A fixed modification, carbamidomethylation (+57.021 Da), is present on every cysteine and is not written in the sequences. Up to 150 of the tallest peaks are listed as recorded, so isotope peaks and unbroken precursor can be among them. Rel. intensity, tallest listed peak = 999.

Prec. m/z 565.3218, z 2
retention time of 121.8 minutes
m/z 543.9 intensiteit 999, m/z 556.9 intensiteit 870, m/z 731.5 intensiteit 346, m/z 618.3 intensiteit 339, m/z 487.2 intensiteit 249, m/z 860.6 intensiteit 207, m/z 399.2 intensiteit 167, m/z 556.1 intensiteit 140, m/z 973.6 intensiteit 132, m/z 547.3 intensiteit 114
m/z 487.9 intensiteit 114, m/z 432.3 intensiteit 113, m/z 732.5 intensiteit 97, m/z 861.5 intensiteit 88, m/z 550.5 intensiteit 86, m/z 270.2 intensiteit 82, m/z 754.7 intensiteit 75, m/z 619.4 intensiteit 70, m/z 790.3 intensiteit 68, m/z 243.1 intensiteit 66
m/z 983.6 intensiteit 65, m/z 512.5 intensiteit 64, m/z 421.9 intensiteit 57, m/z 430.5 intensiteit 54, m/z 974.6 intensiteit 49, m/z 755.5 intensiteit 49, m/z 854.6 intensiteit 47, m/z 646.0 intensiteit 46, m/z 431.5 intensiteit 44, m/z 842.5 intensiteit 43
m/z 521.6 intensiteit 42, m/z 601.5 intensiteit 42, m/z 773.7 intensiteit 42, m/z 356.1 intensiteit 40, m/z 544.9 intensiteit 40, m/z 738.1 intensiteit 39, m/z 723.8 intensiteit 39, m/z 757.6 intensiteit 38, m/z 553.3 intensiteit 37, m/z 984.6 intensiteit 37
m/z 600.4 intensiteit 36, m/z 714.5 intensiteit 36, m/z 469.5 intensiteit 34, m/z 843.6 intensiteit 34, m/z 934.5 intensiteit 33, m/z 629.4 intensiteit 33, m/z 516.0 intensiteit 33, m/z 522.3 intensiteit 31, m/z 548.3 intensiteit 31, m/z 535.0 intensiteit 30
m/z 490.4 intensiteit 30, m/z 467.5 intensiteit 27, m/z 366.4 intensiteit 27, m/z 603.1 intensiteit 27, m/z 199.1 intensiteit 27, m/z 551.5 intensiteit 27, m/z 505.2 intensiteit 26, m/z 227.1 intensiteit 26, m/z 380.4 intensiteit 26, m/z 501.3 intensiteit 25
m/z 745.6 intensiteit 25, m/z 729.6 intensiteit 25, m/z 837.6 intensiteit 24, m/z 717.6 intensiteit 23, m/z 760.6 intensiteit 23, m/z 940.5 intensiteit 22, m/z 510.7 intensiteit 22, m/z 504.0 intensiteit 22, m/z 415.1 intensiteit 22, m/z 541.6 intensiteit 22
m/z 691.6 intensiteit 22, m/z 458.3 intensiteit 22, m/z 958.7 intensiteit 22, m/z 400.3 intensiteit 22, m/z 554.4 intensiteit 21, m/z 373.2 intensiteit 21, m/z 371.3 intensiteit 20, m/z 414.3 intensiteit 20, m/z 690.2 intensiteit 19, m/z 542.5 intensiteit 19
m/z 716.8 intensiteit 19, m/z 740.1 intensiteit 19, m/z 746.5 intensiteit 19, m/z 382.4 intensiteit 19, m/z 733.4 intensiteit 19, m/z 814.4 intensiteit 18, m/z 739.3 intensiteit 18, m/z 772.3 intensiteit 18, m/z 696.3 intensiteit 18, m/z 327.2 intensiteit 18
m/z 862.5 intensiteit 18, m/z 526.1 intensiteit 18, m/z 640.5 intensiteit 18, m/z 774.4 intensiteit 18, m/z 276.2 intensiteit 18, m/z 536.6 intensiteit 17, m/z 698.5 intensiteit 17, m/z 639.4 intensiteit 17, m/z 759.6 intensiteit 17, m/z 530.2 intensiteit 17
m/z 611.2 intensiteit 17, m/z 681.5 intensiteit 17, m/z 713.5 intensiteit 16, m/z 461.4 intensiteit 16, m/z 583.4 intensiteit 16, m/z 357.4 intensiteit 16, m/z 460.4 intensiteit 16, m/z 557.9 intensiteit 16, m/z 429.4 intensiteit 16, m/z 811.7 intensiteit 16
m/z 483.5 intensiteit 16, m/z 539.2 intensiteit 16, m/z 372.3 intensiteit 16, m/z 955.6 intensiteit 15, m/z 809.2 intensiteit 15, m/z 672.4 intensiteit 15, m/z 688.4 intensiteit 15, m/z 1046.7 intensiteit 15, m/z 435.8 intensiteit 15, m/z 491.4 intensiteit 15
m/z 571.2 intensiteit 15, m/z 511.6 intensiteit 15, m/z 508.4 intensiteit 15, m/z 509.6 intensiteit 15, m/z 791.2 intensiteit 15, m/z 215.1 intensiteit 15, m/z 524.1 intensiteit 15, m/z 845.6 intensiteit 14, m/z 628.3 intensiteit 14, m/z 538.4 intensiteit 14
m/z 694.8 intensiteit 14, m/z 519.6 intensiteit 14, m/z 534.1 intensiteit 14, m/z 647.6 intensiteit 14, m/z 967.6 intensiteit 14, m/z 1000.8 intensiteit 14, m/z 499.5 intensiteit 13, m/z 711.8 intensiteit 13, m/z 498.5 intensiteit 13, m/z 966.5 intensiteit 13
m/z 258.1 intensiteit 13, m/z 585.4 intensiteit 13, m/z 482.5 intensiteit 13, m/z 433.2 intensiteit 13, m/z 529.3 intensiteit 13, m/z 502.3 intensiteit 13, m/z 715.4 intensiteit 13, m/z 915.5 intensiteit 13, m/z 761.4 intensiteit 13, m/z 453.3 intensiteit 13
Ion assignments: 432.3 y3 +REK, 618.3 y4 +W, 731.5 y5 +L, 860.6 y6 +E, 973.6 y7 +L, 487.2 y7^2, 270.2 b2 +[Carbamyl]-IL, 399.2 b3 +E, 854.6 b6 +LWR, 983.6 b7 +E, 414.3 y3-H2O, 600.4 y4-H2O, 842.5 y6-H2O, 837.6 b6-NH3, 371.3 a3, 556.1 precursor-H2O^2, 400.3 b3 13C, 433.2 y3 13C, 619.4 y4 13C, 732.5 y5 13C, 861.5 y6 13C, 974.6 y7 13C, 984.6 b7 13C
Rank 1: [Carbamyl]-ILELWREK, probability 90%
Chemical formula: C52H84N14O14 | Share of listed intensity explained: 32% | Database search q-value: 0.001 | Protein: Uncharacterized isochorismatase family protein YrdC (yrdC, O07081) | Position in protein: 36-43 | Observed mass: 1128.629 Da | Order not shown by the fragments: none

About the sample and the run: The origin of the sample is Bacillus subtilis subsp. subtilis str. 168. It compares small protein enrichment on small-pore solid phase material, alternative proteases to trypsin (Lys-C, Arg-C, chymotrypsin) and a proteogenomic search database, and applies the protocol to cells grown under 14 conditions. Conditions of this sample: strain: 168 trp+; material: cells; extract: Lys-C digest; method: LTQ Orbitrap Elite, CID. The protease used was trypsin. The method of fragmentation was CID. The fragment scans are low resolution (about ±0.5 m/z).